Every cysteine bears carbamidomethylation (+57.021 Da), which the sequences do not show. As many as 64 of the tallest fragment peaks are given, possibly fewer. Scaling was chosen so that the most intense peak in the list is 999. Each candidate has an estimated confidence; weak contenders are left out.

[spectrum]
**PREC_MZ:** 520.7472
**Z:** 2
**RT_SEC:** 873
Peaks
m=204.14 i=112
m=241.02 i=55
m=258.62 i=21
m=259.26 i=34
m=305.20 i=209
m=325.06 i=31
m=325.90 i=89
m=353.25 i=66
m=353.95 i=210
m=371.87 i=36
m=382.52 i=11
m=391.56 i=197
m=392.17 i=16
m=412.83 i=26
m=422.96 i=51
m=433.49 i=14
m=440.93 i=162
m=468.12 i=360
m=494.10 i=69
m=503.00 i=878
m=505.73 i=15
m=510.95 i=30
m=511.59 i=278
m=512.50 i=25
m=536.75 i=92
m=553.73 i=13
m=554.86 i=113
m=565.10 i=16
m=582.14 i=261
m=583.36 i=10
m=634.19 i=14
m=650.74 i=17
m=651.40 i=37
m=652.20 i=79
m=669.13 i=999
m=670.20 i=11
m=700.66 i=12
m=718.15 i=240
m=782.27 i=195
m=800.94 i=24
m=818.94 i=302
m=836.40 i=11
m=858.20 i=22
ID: EEISNYTGK, high
Modified residues: none
Chemical formula: C44H69N11O18
Monoisotopic mass: 1039.4822 Da
Cleavages seen: 6 of 8
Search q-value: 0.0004
Protein match: Aldehyde-alcohol dehydrogenase (C8U37_1337, A0A2T5I843)
Neutral mass: 1039.480 Da
Order not shown by the fragments: G8-K9
What each peak is:
y(2) +GK: 204.14
y(3) +T: 305.20
y(4) +Y: 468.12
y(5) +N: 582.14
y(6) +S: 669.13
y(7) +I: 782.27
y(7)++: 391.56
b(3) +EEI: 371.87
y(6)-NH3: 652.20
b(2)-H2O: 241.02
b(3)-H2O: 353.95
b(4)-H2O: 440.93
b(6)-H2O: 718.15
prec-H2O++: 511.59
y(6) iso1: 670.20

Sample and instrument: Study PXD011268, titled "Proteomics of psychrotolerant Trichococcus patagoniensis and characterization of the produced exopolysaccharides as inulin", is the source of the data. Organism of origin: Trichococcus patagoniensis. Sample details: strain: DSM 18806T; material: cells; treatment: growth at 30 °C; extract: French press lysate, in-gel tryptic digest; fraction: gel slice a. The digesting enzyme was trypsin. Fragmentation by CID; spectra measured on LTQ Orbitrap. Low-resolution MS/MS; allow 0.5 m/z on fragment masses.